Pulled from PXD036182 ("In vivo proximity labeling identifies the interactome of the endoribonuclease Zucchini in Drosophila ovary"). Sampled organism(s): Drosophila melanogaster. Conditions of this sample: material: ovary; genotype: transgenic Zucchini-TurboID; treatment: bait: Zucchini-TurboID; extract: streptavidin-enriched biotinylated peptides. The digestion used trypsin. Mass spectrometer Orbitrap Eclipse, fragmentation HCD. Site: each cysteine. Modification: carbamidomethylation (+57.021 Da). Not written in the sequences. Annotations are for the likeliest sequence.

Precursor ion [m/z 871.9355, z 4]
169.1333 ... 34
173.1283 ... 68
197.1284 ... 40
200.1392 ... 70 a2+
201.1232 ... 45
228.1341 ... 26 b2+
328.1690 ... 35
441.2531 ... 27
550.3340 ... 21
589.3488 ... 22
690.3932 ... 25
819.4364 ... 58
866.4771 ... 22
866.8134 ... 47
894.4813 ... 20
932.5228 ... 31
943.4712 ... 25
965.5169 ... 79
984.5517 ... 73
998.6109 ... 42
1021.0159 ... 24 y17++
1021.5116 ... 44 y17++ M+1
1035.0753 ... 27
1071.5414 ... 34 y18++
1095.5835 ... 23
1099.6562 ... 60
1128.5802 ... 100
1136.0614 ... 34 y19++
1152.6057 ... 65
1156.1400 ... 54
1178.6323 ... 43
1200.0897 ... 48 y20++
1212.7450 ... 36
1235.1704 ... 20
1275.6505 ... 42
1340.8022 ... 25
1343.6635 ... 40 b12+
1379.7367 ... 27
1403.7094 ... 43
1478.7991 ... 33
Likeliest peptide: NIPVMLMSTVQETGVMEVKTEACERLLSYR (0.60)
Observed mass: 3483.713 Da